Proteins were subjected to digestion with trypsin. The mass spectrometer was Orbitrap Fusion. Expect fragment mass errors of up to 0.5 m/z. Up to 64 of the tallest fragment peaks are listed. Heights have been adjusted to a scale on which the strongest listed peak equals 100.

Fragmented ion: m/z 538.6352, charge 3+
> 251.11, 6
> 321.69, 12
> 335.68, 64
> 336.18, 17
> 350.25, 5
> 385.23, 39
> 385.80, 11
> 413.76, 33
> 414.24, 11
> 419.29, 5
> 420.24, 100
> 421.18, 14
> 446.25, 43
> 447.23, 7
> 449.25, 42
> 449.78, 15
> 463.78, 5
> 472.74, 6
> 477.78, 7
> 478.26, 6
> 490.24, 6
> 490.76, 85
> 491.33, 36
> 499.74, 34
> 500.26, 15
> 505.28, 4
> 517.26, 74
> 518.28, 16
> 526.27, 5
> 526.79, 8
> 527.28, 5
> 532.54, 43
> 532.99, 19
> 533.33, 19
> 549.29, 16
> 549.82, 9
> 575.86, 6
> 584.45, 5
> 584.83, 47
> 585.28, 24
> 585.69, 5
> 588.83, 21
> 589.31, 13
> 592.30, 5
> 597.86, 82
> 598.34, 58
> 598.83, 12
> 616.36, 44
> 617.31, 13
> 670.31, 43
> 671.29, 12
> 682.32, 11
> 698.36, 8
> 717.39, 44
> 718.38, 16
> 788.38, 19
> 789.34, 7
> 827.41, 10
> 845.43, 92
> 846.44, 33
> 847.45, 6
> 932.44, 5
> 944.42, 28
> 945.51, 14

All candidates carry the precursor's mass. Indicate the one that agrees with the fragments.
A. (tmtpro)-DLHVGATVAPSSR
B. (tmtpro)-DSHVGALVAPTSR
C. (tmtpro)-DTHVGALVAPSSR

A ((tmtpro)-DLHVGATVAPSSR).

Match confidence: very strong, 99%
Explained peaks:
446.25: y(4)
517.26: y(5)
616.36: y(6)
717.39: y(7)
788.38: y(8)
845.43: y(9)
944.42: y(10)
472.74: y(10)++
597.86: y(12)++
420.24: b(1)
670.31: b(3)
335.68: b(3)++
385.23: b(4)++
413.76: b(5)++
449.25: b(6)++
499.74: b(7)++
549.29: b(8)++
584.83: b(9)++
350.25: y(7)-H2O++
827.41: y(9)-H2O
463.78: y(10)-H2O++
588.83: y(12)-H2O++
575.86: b(9)-H2O++
505.28: a(2)
421.18: b(1) M+1
447.23: y(4) M+1
518.28: y(5) M+1
617.31: y(6) M+1
671.29: b(3) M+1
718.38: y(7) M+1
789.34: y(8) M+1
846.44: y(9) M+1
945.51: y(10) M+1